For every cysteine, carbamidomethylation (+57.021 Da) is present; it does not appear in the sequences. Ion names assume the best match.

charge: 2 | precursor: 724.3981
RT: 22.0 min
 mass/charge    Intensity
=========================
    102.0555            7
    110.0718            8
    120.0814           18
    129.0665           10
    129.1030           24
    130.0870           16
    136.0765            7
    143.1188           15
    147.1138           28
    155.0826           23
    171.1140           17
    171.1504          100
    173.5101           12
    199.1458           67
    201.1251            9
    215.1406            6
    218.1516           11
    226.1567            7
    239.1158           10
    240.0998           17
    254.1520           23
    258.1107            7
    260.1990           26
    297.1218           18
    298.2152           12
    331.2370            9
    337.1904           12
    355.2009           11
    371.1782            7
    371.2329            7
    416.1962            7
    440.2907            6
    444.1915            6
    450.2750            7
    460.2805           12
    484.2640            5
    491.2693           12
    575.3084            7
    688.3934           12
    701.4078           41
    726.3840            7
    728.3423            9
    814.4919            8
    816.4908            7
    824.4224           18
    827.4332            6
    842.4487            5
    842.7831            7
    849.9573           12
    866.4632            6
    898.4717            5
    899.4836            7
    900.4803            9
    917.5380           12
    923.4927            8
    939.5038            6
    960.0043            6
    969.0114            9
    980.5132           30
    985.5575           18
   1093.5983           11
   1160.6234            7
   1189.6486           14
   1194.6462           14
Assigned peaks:
147.1138,y1 +K
260.1990,y2 +L
331.2370,y3 +A
824.4224,y8
923.4927,y9 +V
980.5132,y10 +G
1093.5983,y11 +L
1194.6462,y12 +T
155.0826,b2 +PG
254.1520,b3 +V
355.2009,b4 +T
129.1030,y1-H2O
130.0870,y1-NH3
337.1904,b4-H2O
450.2750,b5-H2O
226.1567,a3
371.2329,GVTL internal
120.0814,imm. F
Best hit: PGVTLGVGSSFDALK
Confidence in the match: 0.99
PTMs: none
Elemental formula: C65H106N16O21
Calculated mass: 1446.7718 Da
Error: +6.8 ppm
Protein: Non-selective voltage-gated ion channel 1 (POR1, P04840)
Residues: 253-267
Measured neutral mass: 1446.782 Da
Order not fixed by the main ion series: P1-G2, G8-D12

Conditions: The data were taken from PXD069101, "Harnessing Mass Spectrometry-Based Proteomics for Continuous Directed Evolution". The sample was prepared from Saccharomyces cerevisiae. The sample: method: nano C18 LC, Orbitrap Fusion DDA, label-free. Proteins were digested with trypsin. Fragment ions were generated by HCD.